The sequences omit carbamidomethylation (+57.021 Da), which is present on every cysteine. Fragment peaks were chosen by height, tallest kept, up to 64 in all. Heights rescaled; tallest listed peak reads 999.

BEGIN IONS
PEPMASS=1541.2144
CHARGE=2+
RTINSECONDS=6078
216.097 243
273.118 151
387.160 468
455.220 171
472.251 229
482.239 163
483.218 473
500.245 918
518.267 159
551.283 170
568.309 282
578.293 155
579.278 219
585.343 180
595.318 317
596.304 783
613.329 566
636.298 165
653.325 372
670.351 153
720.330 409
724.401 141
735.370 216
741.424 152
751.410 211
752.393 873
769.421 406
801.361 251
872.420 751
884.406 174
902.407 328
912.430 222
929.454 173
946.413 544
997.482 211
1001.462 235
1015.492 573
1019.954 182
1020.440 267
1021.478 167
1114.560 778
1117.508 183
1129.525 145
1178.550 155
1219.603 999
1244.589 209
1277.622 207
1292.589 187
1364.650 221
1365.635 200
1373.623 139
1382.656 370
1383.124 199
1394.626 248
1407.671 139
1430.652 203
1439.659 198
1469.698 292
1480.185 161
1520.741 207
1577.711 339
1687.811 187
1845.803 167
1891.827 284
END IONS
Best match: NTGNLLGVCGMNYFASYPTKEESETLVS (confidence 90%)
Explained intensity: 53%; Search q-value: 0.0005; Residues whose order the peaks leave open: N1-T2, G10-M11, N12-Y13, F14-A15, P18-S28
What each peak is:
y11 1219.603
b5 500.245
b8-NH3 752.393
b6-NH3 596.304
b6 613.329
b5-NH3 483.218
b4 387.160
b8 769.421
b7-NH3 653.325
y12 1382.656
b6-H2O 595.318
y13 1469.698
b13 1394.626
b2 216.097
a5 472.251
b9-NH3 912.430
y12-H2O 1364.650
b8-H2O 751.410
b26-NH3^2 1430.652
y12-NH3 1365.635
y15 1687.811
b11 1117.508
b9 929.454
b17-NH3 1845.803
b5-H2O 482.239
b27-NH3^2 1480.185
b7 670.351
a8 741.424
b3 273.118
b25-H2O^2 1373.623

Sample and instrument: Sample details: material: tempeh; extract: SDS lysate, S-Trap tryptic peptides. The peptides result from digestion with trypsin. Fragment spectra were generated by HCD and measured on Orbitrap Exploris 480.